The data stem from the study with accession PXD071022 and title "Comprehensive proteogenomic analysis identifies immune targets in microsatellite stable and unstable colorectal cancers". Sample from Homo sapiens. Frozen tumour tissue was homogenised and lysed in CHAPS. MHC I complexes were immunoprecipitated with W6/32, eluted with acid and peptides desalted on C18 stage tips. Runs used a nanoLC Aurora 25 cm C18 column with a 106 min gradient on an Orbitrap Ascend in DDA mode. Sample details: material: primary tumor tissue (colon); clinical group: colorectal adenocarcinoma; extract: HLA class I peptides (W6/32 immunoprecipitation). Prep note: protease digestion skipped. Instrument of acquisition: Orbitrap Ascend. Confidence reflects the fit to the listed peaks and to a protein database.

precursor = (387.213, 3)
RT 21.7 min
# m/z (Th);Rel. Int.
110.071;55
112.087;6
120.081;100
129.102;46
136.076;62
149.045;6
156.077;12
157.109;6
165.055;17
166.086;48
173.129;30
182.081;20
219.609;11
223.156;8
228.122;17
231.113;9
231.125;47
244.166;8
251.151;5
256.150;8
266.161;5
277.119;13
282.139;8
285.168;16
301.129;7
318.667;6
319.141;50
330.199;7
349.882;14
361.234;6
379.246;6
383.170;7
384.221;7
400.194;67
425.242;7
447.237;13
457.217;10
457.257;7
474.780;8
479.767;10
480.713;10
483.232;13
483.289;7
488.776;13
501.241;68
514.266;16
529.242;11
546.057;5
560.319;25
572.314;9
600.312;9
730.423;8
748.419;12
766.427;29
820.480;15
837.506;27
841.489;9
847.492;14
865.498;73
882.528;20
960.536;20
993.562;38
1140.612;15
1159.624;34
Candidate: RQDTVIKHY
ID confidence: near certain
Backbone bonds with an ion: 7 of 8; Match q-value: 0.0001; Source protein: Proline-rich protein 12 (PRR12, Q9ULL5); Protein positions: 284-292; Order not fixed by the main ion series: R1-Q2
Assignments:
110.071	imm. H
112.087	imm. R-NH3
136.076	imm. Y
182.081	y1
285.168	b2
301.129	y2-H2O
319.141	y2
330.199	y5(2+)
379.246	int IKH
383.170	b3-NH3
400.194	b3
447.237	y3
483.232	b4-H2O
501.241	b4
560.319	y4
572.314	a5
600.312	b5
841.489	b7
960.536	b8-H2O
1159.624	precursor